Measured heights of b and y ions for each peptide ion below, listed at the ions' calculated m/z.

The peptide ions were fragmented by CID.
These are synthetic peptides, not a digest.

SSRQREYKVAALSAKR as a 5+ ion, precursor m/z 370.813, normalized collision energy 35
[
#1 152.111/1 y2²⁺
#2 166.090/1 b3²⁺
#3 175.071/7 b2
#4 175.119/7 y1
#5 187.629/1 y3²⁺
#6 192.127/1 y5³⁺
#7 215.806/1 y6³⁺
#8 230.119/1 b4²⁺
#9 231.145/4 y4²⁺
#10 239.485/2 y7³⁺
#11 272.508/22 y8³⁺
#12 287.687/18 y5²⁺
#13 303.151/5 b7³⁺
#14 303.214/5 y2
#15 308.170/13 b5²⁺
#16 315.206/2 y9³⁺
#17 323.206/32 y6²⁺
#18 331.172/2 b3
#19 345.849/7 b8³⁺
#20 358.724/100 y7²⁺
#21 372.691/2 b6²⁺
#22 374.251/4 y3
#23 378.872/21 b9³⁺
#24 402.551/4 b10³⁺
#25 408.259/41 y8²⁺
#26 412.575/1 y11³⁺
#27 426.230/5 b11³⁺
#28 454.223/34 b7²⁺
#29 459.231/3 b4
#30 461.283/22 y4
#31 463.925/4 b12³⁺
#32 464.609/1 y12³⁺
#33 472.306/6 y9²⁺
#34 492.935/1 b13³⁺
#35 507.295/2 y13³⁺
#36 516.615/1 b14³⁺
#37 518.270/66 b8²⁺
#38 553.838/3 y10²⁺
#39 559.313/3 b15³⁺
#40 567.804/3 b9²⁺
#41 574.367/7 y5
#42 603.323/1 b10²⁺
#43 615.332/1 b5
#44 618.359/1 y11²⁺
#45 638.841/1 b11²⁺
#46 645.404/4 y6
#47 695.383/1 b12²⁺
#48 716.441/1 y7
#49 738.900/1 b13²⁺
#50 744.375/1 b6
#51 760.439/1 y13²⁺
#52 815.510/1 y8
]

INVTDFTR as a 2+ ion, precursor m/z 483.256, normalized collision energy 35
[
#1 175.119/2 y1
#2 228.134/79 b2
#3 276.167/5 y2
#4 327.203/33 b3
#5 369.693/2 y6²⁺
#6 423.235/12 y3
#7 426.714/4 y7²⁺
#8 428.250/8 b4
#9 538.262/34 y4
#10 543.277/5 b5
#11 639.310/100 y5
#12 690.346/2 b6
#13 738.378/99 y6
#14 791.393/1 b7
#15 852.421/13 y7
]

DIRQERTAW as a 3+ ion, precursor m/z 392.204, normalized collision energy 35
[
#1 193.113/1 b3²⁺
#2 205.097/24 y1
#3 229.118/8 b2
#4 257.143/1 b4²⁺
#5 267.145/1 y4²⁺
#6 276.134/2 y2
#7 321.664/3 b5²⁺
#8 331.666/1 y5²⁺
#9 377.182/36 y3
#10 399.714/5 b6²⁺
#11 450.238/4 b7²⁺
#12 473.746/49 y7²⁺
#13 485.757/100 b8²⁺
#14 513.278/1 b4
#15 530.288/1 y8²⁺
#16 533.283/3 y4
#17 642.321/1 b5
#18 662.326/1 y5
#19 790.384/1 y6
#20 899.469/1 b7
]

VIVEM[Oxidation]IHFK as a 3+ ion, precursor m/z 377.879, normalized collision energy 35
[
#1 147.113/2 y1
#2 147.594/2 y2²⁺
#3 213.160/100 b2
#4 216.124/1 y3²⁺
#5 272.666/1 y4²⁺
#6 294.181/9 y2
#7 312.228/4 b3
#8 346.183/4 y5²⁺
#9 410.705/27 y6²⁺
#10 419.728/1 b7²⁺
#11 431.240/4 y3
#12 441.271/1 b4
#13 493.262/2 b8²⁺
#14 516.781/68 y8²⁺
#15 544.324/3 y4
#16 588.306/1 b5
#17 691.360/10 y5
#18 701.390/1 b6
#19 820.402/4 y6
#20 919.471/1 y7
]

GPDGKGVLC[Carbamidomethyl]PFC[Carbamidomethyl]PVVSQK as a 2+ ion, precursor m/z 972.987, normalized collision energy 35
[
#1 327.130/3 b4
#2 362.203/10 y3
#3 455.225/17 b5
#4 461.272/12 y4
#5 491.245/1 b10²⁺
#6 512.246/12 b6
#7 531.276/1 y9²⁺
#8 560.340/1 y5
#9 564.779/1 b11²⁺
#10 611.291/15 y10²⁺
#11 611.315/15 b7
#12 644.794/2 b12²⁺
#13 657.393/22 y6
#14 667.833/3 y11²⁺
#15 693.321/3 b13²⁺
#16 717.368/4 y12²⁺
#17 724.399/32 b8
#18 742.855/2 b14²⁺
#19 792.389/5 b15²⁺
#20 809.926/9 y14²⁺
#21 817.424/19 y7
#22 835.905/3 b16²⁺
#23 838.437/72 y15²⁺
#24 884.429/69 b9
#25 895.950/15 y16²⁺
#26 944.476/14 y17²⁺
#27 964.492/21 y8
#28 1061.545/100 y9
#29 1128.551/17 b11
#30 1221.575/72 y10
#31 1288.581/29 b12
#32 1334.660/54 y11
#33 1385.634/3 b13
#34 1433.728/13 y12
#35 1484.703/13 b14
#36 1490.749/49 y13
#37 1583.771/33 b15
#38 1618.844/1 y14
#39 1670.803/6 b16
#40 1675.866/1 y15
#41 1790.893/2 y16
#42 1798.861/2 b17
]

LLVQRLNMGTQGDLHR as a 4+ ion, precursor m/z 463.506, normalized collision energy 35
[
#1 142.425/1 y3³⁺
#2 156.593/1 y2²⁺
#3 175.119/1 y1
#4 213.135/1 y3²⁺
#5 227.175/7 b2
#6 242.461/1 y6³⁺
#7 270.648/1 y4²⁺
#8 276.144/1 y7³⁺
#9 295.151/1 y8³⁺
#10 299.159/1 y5²⁺
#11 305.705/1 b5²⁺
#12 312.178/1 y2
#13 326.244/1 b3
#14 338.831/1 y9³⁺
#15 362.247/1 b6²⁺
#16 363.188/1 y6²⁺
#17 376.845/1 y10³⁺
#18 413.712/1 y7²⁺
#19 414.540/1 y11³⁺
#20 419.269/1 b7²⁺
#21 425.262/2 y3
#22 442.223/2 y8²⁺
#23 454.302/2 b4
#24 484.789/1 b8²⁺
#25 509.260/11 y13³⁺
#26 513.300/1 b9²⁺
#27 540.289/1 y4
#28 542.283/100 y14³⁺
#29 559.635/1 b15³⁺
#30 563.824/1 b10²⁺
#31 564.764/2 y10²⁺
#32 579.977/8 y15³⁺
#33 597.310/1 y5
#34 610.404/1 b5
#35 621.306/1 y11²⁺
#36 627.853/1 b11²⁺
#37 699.357/1 y12²⁺
#38 713.877/1 b13²⁺
#39 723.488/1 b6
#40 725.369/1 y6
#41 770.419/1 b14²⁺
#42 826.417/1 y7
#43 837.531/1 b7
#44 869.462/1 y15²⁺
#45 883.438/1 y8
#46 968.571/1 b8
#47 1025.592/1 b9
]

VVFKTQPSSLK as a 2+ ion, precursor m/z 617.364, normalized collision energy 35
[
#1 199.144/6 b2
#2 260.197/3 y2
#3 266.160/1 y5²⁺
#4 288.181/1 b5²⁺
#5 330.190/1 y6²⁺
#6 346.213/5 b3
#7 347.229/3 y3
#8 352.211/1 b6²⁺
#9 380.714/1 y7²⁺
#10 434.261/2 y4
#11 444.253/1 b8²⁺
#12 444.761/13 y8²⁺
#13 474.307/5 b4
#14 518.295/100 y9²⁺
#15 531.314/35 y5
#16 544.311/3 b10²⁺
#17 567.830/17 y10²⁺
#18 575.355/9 b5
#19 659.372/9 y6
#20 703.414/10 b6
#21 760.420/72 y7
#22 800.466/1 b7
#23 887.499/1 b8
#24 888.515/19 y8
#25 974.531/3 b9
#26 1035.583/34 y9
#27 1087.615/7 b10
#28 1134.652/1 y10
]

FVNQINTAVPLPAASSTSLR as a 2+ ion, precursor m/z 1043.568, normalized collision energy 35
[
#1 361.187/1 b3
#2 375.235/1 y3
#3 476.283/1 y4
#4 489.246/1 b4
#5 563.315/1 y5
#6 599.843/1 y12²⁺
#7 602.330/3 b5
#8 635.362/1 y13²⁺
#9 650.347/3 y6
#10 685.886/1 y14²⁺
#11 716.373/1 b6
#12 721.384/2 y7
#13 742.907/1 y15²⁺
#14 792.421/1 y8
#15 799.449/1 y16²⁺
#16 817.420/2 b7
#17 863.478/1 y17²⁺
#18 888.457/7 b8
#19 889.474/18 y9
#20 920.500/1 y18²⁺
#21 987.526/28 b9
#22 1002.558/1 y10
#23 1084.579/1 b10
#24 1099.611/100 y11
#25 1197.663/6 b11
#26 1198.679/22 y12
#27 1269.716/6 y13
#28 1294.715/1 b12
#29 1365.753/1 b13
#30 1370.764/4 y14
#31 1436.790/1 b14
#32 1484.807/9 y15
#33 1523.822/1 b15
#34 1597.891/1 y16
#35 1610.854/1 b16
#36 1711.901/1 b17
#37 1725.949/1 y17
#38 1798.933/1 b18
#39 1912.017/1 b19
]

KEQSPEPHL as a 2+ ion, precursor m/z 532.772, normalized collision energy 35
[
#1 237.121/1 b4²⁺
#2 258.145/4 b2
#3 269.161/12 y2
#4 285.648/1 b5²⁺
#5 296.658/1 y5²⁺
#6 340.174/1 y6²⁺
#7 350.169/1 b6²⁺
#8 366.214/89 y3
#9 386.203/4 b3
#10 404.203/1 y7²⁺
#11 467.225/85 b8²⁺
#12 468.725/3 y8²⁺
#13 473.235/9 b4
#14 495.256/3 y4
#15 570.288/2 b5
#16 592.309/19 y5
#17 679.341/20 y6
#18 699.331/100 b6
#19 796.384/10 b7
#20 807.400/9 y7
#21 933.442/2 b8
#22 936.442/27 y8
]

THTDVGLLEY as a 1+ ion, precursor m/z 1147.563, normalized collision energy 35
[
#1 340.162/1 b3
#2 424.208/1 y3
#3 455.188/4 b4
#4 537.292/1 y4
#5 554.257/13 b5
#6 594.313/1 y5
#7 611.278/6 b6
#8 693.382/2 y6
#9 724.362/33 b7
#10 808.409/3 y7
#11 837.446/65 b8
#12 909.456/5 y8
#13 966.489/100 b9
#14 1046.515/2 y9
]